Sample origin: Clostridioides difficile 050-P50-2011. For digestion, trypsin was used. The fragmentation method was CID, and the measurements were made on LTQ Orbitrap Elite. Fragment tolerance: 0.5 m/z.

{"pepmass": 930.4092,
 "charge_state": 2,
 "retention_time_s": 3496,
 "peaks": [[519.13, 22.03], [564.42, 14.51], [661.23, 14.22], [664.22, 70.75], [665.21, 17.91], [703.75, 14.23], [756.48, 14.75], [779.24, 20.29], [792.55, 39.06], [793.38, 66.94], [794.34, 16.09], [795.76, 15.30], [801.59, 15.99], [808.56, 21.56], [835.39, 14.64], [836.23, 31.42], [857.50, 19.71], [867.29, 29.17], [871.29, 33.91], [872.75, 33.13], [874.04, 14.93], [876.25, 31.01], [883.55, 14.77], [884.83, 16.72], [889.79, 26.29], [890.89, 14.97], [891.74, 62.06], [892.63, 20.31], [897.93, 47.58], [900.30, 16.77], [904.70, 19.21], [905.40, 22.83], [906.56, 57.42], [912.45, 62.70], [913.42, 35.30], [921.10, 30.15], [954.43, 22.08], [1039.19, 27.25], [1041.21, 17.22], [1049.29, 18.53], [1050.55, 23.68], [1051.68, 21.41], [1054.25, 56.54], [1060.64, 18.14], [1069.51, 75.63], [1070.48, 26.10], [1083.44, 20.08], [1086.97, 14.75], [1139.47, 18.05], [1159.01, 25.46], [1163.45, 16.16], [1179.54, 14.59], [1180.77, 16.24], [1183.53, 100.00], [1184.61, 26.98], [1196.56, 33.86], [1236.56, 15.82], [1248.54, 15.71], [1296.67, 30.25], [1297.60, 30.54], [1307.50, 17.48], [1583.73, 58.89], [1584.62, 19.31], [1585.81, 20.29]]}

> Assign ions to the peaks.
664.22 -> y6, 793.38 -> y7 +E, 906.56 -> y8 +I, 1069.51 -> y9 +Y, 1183.53 -> y10 +N, 1296.67 -> y11 +I, 1583.73 -> y14 +GDD, 792.55 -> y14(2+), 564.42 -> b5, 954.43 -> b8 +INY, 1196.56 -> b10 +IE, 1050.55 -> b9-NH3, 1179.54 -> b10-NH3, 1236.56 -> b11-NH3, 665.21 -> y6+i, 794.34 -> y7+i, 1070.48 -> y9+i, 1184.61 -> y10+i, 1297.60 -> y11+i

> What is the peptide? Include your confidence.
YIGDDINYIEGSEDEK (confident, 99%)

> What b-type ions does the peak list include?
b5, b8 and b10.

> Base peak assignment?
You are looking at y10 at m/z 1183.53, which corresponds to the last 10 residues (NYIEGSEDEK), charge 1+.

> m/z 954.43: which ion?
It is b8 at m/z 954.43: the first 8 residues (YIGDDINY), charge 1+.